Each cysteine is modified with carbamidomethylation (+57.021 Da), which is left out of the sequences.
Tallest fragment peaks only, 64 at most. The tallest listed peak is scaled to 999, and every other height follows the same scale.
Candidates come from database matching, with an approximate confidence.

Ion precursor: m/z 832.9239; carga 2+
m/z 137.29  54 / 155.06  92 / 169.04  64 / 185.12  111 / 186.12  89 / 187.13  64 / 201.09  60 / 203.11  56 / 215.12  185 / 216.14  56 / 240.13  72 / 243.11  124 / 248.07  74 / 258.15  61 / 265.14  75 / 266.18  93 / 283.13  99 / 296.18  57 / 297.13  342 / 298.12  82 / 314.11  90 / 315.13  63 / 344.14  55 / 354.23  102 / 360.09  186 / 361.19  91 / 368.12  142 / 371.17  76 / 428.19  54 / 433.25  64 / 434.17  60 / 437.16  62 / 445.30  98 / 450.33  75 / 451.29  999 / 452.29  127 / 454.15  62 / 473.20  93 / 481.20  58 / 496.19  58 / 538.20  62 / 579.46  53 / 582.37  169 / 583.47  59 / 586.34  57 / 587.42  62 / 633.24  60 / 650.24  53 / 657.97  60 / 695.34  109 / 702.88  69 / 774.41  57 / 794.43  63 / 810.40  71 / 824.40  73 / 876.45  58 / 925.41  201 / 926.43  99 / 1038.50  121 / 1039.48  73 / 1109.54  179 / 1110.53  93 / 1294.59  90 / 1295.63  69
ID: LEQGQAIDDLMPAQK[+8.0142] (99%)
Modifications: a heavy SILAC label on K15 | Formula: C64[13C]6H117N17[15N]2O25S | Explained intensity: 53% | Precursor neutral mass: 1663.833 Da
Peaks accounted for: 451.29 [y4], 925.41 [y8], 215.12 [a2], 1109.54 [y10], 582.37 [y5], 452.29 [y4 13C], 243.11 [b2], 1038.50 [y9], 695.34 [y6], 354.23 [y3], 283.13 [y2], 926.43 [y8 13C], 1110.53 [y10 13C], 266.18 [y2-NH3], 155.06 [y1], 1294.59 [y12], 371.17 [b3], 265.14 [y2-H2O], 1039.48 [y9 13C], 810.40 [y7], 1295.63 [y12 13C], 433.25 [y4-H2O], 538.20 [b5-H2O], 583.47 [y5 13C], 428.19 [b4]

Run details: The sample originates from Homo sapiens. Instrument of acquisition: Orbitrap Fusion. Low-resolution MS/MS; allow 0.5 m/z on fragment masses.